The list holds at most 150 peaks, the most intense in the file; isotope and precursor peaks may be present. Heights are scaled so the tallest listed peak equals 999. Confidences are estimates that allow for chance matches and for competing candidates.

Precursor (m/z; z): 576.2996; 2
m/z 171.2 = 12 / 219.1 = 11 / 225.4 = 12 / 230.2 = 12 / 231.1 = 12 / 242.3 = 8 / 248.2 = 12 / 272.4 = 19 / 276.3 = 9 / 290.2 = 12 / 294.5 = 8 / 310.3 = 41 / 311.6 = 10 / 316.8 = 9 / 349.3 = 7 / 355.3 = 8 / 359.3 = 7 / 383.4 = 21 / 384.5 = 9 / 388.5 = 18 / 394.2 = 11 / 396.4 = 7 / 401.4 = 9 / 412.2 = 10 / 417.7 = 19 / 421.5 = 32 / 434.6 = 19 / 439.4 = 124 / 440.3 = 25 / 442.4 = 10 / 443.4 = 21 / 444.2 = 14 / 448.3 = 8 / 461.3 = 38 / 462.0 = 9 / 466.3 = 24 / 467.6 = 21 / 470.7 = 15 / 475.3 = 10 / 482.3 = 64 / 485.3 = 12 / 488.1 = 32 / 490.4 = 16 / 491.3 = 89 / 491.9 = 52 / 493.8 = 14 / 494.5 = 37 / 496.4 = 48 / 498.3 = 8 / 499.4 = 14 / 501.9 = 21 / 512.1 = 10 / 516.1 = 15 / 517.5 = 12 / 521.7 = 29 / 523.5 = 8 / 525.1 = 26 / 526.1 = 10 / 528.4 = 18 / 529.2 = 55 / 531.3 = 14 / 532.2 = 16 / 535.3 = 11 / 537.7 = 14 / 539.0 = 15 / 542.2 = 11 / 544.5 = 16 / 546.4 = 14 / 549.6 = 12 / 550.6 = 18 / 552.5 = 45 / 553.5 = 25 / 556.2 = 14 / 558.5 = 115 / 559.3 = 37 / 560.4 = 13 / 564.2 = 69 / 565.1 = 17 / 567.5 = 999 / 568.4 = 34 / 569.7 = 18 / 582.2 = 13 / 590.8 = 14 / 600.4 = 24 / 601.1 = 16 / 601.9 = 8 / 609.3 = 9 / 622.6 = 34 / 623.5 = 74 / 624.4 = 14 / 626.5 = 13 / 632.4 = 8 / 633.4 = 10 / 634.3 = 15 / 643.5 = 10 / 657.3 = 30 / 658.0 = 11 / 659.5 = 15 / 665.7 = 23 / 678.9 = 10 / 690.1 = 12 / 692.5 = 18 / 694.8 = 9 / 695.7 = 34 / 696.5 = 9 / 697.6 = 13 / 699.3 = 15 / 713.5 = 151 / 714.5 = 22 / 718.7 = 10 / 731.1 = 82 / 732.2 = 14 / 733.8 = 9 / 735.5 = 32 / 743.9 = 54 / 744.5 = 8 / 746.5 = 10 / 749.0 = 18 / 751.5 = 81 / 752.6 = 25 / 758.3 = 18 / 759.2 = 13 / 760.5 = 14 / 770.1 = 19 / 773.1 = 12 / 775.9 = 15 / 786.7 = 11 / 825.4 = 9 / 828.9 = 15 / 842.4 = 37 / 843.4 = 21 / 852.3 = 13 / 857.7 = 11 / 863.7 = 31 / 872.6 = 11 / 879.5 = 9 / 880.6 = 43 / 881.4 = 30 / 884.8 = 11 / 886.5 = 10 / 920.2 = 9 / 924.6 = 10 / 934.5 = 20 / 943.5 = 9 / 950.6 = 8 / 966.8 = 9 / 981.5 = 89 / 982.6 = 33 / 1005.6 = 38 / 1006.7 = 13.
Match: GLTEQAIEYK
Estimated confidence: 99%
Mods: none | Theoretical neutral mass: 1150.5870 Da | Mass error: -2.0 ppm | Matched intensity: 47% | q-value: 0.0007 | Measured neutral mass: 1150.585 Da | Order not fixed by the main ion series: G1-L2
Ions assigned:
310.3  y2
383.4  b4-H2O
439.4  y3
440.3  y3 13C
491.3  y8 2+
552.5  y4
567.5  prec-H2O 2+
600.4  b6
623.5  y5
624.4  y5 13C
713.5  b7
714.5  b7 13C
751.5  y6
752.6  y6 13C
842.4  b8
843.4  b8 13C
880.6  y7
881.4  y7 13C
981.5  y8
982.6  y8 13C
1005.6  b9
1006.7  b9 13C

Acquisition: The study covers Bathymodiolus thermophilus and Bathymodiolus azoricus. Conditions of this sample: material: gill tissue. The proteins had been digested by trypsin. Fragment m/z values are accurate only to about 0.5.